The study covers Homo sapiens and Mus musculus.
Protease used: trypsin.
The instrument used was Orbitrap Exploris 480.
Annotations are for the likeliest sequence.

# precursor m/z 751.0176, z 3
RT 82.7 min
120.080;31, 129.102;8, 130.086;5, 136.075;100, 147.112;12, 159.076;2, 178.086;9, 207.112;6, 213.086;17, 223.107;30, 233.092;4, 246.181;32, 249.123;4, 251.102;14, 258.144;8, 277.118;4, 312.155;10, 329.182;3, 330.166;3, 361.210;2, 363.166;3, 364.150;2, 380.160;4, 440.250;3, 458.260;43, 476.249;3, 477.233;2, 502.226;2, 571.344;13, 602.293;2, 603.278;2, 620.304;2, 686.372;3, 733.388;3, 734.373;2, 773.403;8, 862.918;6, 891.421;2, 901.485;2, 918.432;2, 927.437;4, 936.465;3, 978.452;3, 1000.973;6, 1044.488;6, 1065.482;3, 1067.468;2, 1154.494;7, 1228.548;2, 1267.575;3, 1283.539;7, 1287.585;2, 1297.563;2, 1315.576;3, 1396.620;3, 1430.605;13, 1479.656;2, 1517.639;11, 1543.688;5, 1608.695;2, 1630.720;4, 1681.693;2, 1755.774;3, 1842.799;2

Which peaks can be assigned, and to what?
147.112 [y1]; 246.181 [y2]; 361.210 [y3]; 458.260 [y4]; 571.344 [y5]; 686.372 [y6]; 773.403 [y7]; 936.465 [y8]; 862.918 [y15²⁺]; 927.437 [y16²⁺]; 1000.973 [y17²⁺]; 1044.488 [y18²⁺]; 251.102 [b2]; 1228.548 [b10]; 1315.576 [b11]; 129.102 [y1-H2O]; 130.086 [y1-NH3]; 440.250 [y4-H2O]; 918.432 [y16-H2O²⁺]; 233.092 [b2-H2O]; 380.160 [b3-H2O]; 1297.563 [b11-H2O]; 223.107 [a2]; 1287.585 [a11]; 213.086 [int(PD)]; 249.123 [int(FE-CO)]; 277.118 [int(FE)]; 312.155 [int(PDV)]; 330.166 [int(ESI)]; 364.150 [int(SFE)]; 477.233 [int(FESI)]; 502.226 [int(REES)]; 120.080 [immonium F]; 136.075 [immonium Y]

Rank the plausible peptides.
YSFESIREESSYSDIPDVK 0.99

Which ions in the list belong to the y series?
y1, y2, y3, y4, y5, y6, y7, y8, y15, y16, y17 and y18.

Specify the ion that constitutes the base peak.
The m/z 136.075 peak is immonium Y, meaning the immonium ion of tyrosine.